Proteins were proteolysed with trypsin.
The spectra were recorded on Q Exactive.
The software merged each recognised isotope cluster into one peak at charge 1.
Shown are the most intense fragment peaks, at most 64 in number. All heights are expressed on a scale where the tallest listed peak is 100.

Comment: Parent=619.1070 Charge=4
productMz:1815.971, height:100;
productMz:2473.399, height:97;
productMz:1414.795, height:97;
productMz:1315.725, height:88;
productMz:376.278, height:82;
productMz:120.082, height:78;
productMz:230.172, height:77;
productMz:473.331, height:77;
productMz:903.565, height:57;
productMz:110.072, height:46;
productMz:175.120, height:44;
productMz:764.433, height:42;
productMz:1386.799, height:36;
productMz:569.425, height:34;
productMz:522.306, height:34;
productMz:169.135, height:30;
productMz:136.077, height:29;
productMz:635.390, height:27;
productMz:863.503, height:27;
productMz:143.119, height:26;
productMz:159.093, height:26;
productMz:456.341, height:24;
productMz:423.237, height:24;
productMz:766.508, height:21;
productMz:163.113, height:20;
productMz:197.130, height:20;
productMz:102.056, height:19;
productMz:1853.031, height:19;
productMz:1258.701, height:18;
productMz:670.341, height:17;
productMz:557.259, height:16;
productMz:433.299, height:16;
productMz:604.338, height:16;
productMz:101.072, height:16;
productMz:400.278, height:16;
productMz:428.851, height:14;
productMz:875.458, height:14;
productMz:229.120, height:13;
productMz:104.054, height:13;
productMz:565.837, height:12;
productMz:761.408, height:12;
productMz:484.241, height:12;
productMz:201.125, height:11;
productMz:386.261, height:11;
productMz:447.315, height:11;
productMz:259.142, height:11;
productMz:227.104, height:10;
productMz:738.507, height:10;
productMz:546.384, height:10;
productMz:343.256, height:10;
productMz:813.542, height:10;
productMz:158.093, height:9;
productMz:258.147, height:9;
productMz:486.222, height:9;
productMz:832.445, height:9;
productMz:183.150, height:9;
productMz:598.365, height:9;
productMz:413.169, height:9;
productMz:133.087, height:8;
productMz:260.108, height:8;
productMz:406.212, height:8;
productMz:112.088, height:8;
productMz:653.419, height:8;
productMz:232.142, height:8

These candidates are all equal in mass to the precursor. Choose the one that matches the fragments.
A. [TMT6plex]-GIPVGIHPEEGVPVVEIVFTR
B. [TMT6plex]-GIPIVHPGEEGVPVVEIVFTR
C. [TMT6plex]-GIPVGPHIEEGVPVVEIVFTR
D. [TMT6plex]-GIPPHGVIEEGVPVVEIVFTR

Pick A, [TMT6plex]-GIPVGIHPEEGVPVVEIVFTR. In terms of matched b and y ions, the counts are 13 for A, 10 for B, 11 for C and 10 for D.

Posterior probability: 0.99
Peaks accounted for: 102.056 is Imm-E, 110.072 is Imm-H, 112.088 is Imm-R-NH3, 120.082 is Imm-F, 158.093 is y1-NH3, 175.120 is y1, 230.172 is cleaved tag, 259.142 is y2-NH3, 400.278 is b2, 406.212 is y3-NH3, 413.169 is internal-PEEG, 423.237 is y3, 522.306 is y4, 635.390 is y5, 653.419 is b5, 738.507 is a6, 764.433 is y6, 766.508 is b6, 863.503 is y7, 903.565 is b7, 1258.701 is b10, 1315.725 is b11, 1386.799 is a12, 1414.795 is b12, 2473.399 is p